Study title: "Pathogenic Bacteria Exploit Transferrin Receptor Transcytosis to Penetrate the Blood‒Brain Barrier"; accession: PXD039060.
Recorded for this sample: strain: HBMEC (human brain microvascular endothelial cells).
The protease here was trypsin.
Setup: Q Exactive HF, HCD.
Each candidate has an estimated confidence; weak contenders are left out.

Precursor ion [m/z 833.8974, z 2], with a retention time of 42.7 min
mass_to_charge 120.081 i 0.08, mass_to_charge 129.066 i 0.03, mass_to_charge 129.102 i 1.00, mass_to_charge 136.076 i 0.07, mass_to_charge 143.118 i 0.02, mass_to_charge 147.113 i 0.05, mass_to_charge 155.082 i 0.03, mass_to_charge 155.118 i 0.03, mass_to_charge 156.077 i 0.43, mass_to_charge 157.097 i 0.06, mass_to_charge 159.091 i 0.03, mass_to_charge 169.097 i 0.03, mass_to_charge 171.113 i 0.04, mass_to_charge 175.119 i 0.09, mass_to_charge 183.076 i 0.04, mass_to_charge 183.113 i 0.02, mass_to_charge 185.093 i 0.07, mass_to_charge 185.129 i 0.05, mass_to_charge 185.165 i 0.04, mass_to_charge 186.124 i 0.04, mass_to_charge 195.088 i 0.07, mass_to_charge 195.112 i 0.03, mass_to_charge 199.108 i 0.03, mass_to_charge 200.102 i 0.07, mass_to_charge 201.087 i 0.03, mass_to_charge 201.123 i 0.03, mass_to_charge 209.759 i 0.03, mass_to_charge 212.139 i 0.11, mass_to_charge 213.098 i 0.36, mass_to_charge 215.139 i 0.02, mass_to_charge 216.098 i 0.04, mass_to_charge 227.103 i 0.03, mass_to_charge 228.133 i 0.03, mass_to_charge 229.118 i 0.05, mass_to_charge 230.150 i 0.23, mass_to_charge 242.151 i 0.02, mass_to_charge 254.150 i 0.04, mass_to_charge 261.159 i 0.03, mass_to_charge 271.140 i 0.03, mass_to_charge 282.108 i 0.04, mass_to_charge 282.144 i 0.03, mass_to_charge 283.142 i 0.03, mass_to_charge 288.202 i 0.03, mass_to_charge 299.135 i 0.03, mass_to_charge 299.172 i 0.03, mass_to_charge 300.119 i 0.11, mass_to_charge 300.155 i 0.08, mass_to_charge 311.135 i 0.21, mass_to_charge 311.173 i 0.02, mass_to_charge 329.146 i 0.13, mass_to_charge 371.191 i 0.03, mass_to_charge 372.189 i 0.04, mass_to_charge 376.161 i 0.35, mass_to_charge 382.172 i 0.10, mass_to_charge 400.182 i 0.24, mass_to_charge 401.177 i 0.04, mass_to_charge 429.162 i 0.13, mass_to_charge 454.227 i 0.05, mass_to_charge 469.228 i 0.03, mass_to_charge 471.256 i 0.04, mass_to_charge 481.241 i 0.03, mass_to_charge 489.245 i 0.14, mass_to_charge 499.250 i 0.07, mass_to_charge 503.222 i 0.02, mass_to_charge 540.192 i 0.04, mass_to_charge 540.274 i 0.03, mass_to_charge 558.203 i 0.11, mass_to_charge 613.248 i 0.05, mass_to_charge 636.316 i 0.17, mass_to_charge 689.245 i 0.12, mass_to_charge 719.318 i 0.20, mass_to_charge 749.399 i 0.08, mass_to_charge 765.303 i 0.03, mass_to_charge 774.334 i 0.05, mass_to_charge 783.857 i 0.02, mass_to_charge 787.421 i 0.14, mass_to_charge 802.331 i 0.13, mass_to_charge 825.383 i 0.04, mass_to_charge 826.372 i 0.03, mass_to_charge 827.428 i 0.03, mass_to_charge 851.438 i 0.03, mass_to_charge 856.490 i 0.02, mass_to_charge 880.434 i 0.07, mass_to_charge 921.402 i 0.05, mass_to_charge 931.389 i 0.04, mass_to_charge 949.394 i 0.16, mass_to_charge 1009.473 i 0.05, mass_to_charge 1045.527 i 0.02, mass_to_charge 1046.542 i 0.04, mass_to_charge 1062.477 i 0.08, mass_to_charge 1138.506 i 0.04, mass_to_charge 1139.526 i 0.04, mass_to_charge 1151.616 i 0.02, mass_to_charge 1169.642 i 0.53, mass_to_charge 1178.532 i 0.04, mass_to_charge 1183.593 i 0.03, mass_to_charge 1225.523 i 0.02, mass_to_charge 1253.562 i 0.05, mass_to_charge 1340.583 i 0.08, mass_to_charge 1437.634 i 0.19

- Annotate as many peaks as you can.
  156.077,y1
213.098,y2
376.161,y3
489.245,y4
636.316,y5
749.399,y6
880.434,y7
1009.473,y8
1138.506,y9
1253.562,y10
1340.583,y11
1437.634,y12
719.318,y12(2+)
230.150,b2
1178.532,b10
195.088,y2-H2O
212.139,b2-H2O
825.383,p-NH3(2+)
282.108,internal PSD-H2O
300.119,internal PSD
429.162,internal PSDE
481.241,internal FIYG
558.203,internal PSDEE
689.245,internal PSDEEM
120.081,Imm-F
136.076,Imm-Y

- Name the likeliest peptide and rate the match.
  TKPSDEEMLFIYGH
P(correct): 99%

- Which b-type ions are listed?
  b2 and b10.